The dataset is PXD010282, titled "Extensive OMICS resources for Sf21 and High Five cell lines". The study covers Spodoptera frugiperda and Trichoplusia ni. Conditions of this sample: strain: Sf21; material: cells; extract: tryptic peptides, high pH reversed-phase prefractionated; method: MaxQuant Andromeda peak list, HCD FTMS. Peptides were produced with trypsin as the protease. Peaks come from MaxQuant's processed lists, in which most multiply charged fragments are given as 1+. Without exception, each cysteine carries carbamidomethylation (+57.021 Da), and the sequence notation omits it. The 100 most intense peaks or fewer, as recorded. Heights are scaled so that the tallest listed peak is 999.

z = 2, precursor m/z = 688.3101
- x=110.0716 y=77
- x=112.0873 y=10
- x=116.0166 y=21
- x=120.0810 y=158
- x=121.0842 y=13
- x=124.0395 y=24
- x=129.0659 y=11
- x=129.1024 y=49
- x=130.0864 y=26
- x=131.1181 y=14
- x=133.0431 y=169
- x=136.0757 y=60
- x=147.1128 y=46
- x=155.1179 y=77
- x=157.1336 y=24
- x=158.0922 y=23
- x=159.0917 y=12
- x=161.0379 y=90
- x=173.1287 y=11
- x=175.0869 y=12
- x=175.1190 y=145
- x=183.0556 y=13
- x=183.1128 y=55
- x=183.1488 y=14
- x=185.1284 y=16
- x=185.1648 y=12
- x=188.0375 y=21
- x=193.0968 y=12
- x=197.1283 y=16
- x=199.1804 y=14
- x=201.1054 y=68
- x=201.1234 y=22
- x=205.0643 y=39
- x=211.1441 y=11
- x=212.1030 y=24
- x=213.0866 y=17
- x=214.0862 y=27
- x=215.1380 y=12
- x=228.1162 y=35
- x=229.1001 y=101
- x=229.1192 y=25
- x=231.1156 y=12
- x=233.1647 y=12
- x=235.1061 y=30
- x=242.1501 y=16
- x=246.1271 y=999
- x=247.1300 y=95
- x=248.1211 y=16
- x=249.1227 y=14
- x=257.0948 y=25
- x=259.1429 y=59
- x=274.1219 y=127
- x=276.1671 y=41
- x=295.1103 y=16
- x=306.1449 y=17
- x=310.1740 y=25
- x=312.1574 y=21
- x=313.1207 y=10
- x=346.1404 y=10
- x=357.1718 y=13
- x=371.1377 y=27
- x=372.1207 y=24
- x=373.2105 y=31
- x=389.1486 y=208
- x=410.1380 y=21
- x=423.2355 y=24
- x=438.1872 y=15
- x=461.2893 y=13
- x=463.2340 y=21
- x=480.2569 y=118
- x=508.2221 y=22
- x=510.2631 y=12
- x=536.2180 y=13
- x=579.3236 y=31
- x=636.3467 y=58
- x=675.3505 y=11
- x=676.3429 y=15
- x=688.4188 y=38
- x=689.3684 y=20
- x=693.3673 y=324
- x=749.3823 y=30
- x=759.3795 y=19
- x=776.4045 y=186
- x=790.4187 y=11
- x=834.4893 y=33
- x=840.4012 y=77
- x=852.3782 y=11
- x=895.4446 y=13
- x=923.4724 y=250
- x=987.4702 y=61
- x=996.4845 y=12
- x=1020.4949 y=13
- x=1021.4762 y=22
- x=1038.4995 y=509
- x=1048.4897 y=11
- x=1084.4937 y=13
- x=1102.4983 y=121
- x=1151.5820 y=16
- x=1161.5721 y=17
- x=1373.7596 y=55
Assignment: CIDFM[Oxidation]GGVGFTR
Match confidence: 0.99
Also possible: none close
Mods: oxidation on M5
Chemical formula: C59H90N16O18S2
Monoisotopic mass: 1374.6060 Da
Error: -0.3 ppm
Matched intensity: 72%
Backbone bonds with an ion: 10 of 11
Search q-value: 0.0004
Species: Spodoptera frugiperda
Assigned peaks: 112.0873 is immonium R-NH3, 120.0810 is immonium F, 121.0842 is immonium F 13C, 133.0431 is a1, 158.0922 is y1-NH3, 175.1190 is y1, 201.1234 is ID-CO internal, 205.0643 is M[Oxidation]G internal, 229.1192 is ID internal, 246.1271 is a2, 247.1300 is a2 13C, 249.1227 is FT internal, 259.1429 is y2-NH3, 274.1219 is b2, 276.1671 is y2, 295.1103 is FM[Oxidation] internal, 306.1449 is GFT internal, 371.1377 is b3-H2O, 389.1486 is b3, 410.1380 is DFM[Oxidation] internal, 423.2355 is y3, 463.2340 is y4-NH3, 480.2569 is y4, 508.2221 is a4, 536.2180 is b4, 579.3236 is y5, 636.3467 is y6, 675.3505 is y7-H2O, 676.3429 is y7-NH3, 693.3673 is y7, 776.4045 is y8-CH4SO, 840.4012 is y8, 923.4724 is y9-CH4SO, 987.4702 is y9, 1038.4995 is y10-CH4SO, 1084.4937 is y10-H2O, 1102.4983 is y10, 1151.5820 is y11-CH4SO